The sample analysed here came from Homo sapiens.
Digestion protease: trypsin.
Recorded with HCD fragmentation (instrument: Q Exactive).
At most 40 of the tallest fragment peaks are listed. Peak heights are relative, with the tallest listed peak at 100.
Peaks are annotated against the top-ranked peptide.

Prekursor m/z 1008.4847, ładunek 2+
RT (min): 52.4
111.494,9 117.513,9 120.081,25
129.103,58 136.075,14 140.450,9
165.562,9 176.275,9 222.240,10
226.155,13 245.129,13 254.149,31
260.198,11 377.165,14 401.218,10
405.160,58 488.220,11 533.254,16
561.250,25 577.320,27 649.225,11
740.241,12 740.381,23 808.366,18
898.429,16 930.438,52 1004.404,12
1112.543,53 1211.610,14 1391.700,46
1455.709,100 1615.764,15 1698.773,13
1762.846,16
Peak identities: immonium F 120.081 | a1 129.103 | immonium Y 136.075 | a2 226.155 | int PF 245.129 | b2 254.149 | y2 260.198 | b3 401.218 | int PFC[Carbamidomethyl] 405.160 | int PM[Oxidation]VGS 488.220 | a4 533.254 | b4 561.250 | y5 577.320 | y6 740.381 | y14++ 808.366 | y16-CH4SO++ 898.429 | y16++ 930.438 | y10 1112.543 | y11 1211.610 | y13-CH4SO 1391.700 | y13 1455.709 | y14 1615.764
Candidate sequences:
1) [Carbamidomethyl]-VPFC[Carbamidomethyl]PM[Oxidation]VGSEVYSTEIK (prob. 0.80)
Precursor neutral mass: 2014.955 Da